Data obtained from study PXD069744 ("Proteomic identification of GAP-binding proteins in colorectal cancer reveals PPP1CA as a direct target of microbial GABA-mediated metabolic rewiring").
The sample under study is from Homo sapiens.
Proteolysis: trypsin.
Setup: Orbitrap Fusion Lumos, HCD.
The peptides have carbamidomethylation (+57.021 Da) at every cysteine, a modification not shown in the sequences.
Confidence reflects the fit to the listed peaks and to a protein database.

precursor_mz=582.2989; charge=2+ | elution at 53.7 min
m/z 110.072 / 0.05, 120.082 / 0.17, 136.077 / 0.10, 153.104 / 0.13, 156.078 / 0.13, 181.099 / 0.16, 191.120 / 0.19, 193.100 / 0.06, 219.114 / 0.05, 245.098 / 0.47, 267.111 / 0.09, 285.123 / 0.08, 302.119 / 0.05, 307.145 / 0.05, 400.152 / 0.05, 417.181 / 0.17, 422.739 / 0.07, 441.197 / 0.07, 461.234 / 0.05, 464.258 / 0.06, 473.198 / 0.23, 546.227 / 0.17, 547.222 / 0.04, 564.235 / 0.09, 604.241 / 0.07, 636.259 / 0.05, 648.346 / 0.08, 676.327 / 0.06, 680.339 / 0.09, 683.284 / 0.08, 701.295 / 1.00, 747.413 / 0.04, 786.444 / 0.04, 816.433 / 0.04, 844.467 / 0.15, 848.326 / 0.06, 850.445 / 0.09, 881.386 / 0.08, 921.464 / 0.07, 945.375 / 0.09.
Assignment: MSTPVEVLCK, 90%
Molecular formula: C49H86N12O16S2 | Neutral mass: 1162.583 Da
Annotation:
417.181: b4
844.467: y7
648.346: y5
422.739: y7^2
464.258: y8-H2O^2
302.119: b3-H2O
307.145: y2
747.413: y6
Another precursor seems to contribute: AFPM(ox)PGFDEH (2+), giving y1 156.078, b2 219.114, y2 285.123, y3 400.152, y4 547.222, y5 604.241, y6 701.295, y7 848.326